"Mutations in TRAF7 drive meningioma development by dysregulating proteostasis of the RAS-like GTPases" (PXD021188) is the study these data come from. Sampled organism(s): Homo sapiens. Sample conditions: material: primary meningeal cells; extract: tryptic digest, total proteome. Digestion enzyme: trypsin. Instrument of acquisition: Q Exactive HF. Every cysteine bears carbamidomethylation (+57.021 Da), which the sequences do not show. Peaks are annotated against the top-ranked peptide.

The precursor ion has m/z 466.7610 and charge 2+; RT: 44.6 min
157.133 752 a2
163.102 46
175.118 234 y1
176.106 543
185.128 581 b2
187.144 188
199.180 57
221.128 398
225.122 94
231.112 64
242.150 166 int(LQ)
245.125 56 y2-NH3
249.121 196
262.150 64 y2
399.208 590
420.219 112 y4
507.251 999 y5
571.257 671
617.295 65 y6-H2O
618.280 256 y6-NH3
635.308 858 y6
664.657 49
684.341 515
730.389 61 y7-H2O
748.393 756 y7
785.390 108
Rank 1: ALLQSSASR
How sure: secure
Modifications: none
Formula: C38H69N13O14
Precursor mass error: -1.3 ppm
Backbone bonds with an ion: 6 of 8
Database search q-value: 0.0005
Measured neutral mass: 931.507 Da
Order taken from the database: A1-L2, S6-A7